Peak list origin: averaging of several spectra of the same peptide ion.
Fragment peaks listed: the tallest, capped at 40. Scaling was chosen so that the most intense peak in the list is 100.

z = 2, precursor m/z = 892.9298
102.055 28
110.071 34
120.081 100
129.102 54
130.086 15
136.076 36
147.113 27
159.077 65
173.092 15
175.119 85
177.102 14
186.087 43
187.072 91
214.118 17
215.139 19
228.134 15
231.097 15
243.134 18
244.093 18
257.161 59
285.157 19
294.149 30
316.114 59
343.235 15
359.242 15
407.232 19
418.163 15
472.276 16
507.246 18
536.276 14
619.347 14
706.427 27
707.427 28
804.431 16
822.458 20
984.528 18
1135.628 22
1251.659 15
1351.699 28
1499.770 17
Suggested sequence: DAEAGFGGVLNAFELM[Oxidation]K (90%)
Chemical formula: C79H121N19O26S
Monoisotopic mass: 1783.8451 Da
Bond coverage: 6 of 16
Organism: Escherichia coli
Peak identities:
mz,ion
102.055,E immonium
120.081,F immonium
129.102,y1-H2O
130.086,y1-NH3
147.113,y1
159.077,a2
187.072,b2
214.118,int. GGV
294.149,y2
316.114,b3
343.235,y3-CH4SO
407.232,y3
472.276,y4-CH4SO
536.276,y4
619.347,y5-CH4SO
804.431,y7-CH4SO

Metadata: Material from Escherichia coli was analysed. Method used for fragmentation: HCD.